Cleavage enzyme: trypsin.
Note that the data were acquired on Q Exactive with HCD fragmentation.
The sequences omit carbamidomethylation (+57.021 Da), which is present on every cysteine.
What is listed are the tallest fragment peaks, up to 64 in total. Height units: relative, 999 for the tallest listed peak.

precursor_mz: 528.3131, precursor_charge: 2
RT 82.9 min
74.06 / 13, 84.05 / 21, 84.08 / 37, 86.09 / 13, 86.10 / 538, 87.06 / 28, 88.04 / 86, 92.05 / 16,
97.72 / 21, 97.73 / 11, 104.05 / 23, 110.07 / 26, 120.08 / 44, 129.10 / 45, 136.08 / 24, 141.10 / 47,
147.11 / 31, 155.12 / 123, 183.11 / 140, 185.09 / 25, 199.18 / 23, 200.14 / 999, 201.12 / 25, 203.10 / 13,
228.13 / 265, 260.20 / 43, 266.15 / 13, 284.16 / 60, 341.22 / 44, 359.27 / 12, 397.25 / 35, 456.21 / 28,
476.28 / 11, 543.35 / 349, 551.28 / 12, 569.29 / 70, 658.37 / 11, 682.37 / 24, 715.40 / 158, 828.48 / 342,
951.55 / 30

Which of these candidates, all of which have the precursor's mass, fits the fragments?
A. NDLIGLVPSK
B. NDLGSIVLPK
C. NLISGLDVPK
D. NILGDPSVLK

(D)
Number of matched b and y ions: 2 for A, 1 for B, 5 for C and 9 for D.

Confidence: confident
Fragment annotation: 200.14 a2; 86.10 immonium L/I; 543.35 y5; 828.48 y8; 228.13 b2; 715.40 y7; 88.04 immonium D; 284.16 int. PSV; 129.10 y1-H2O; 341.22 b3; 260.20 y2; 84.08 immonium K-NH3; 397.25 int. PSVL; 147.11 y1; 87.06 a1; 185.09 int. PS; 266.15 int. PSV-H2O; 359.27 y3; 658.37 y6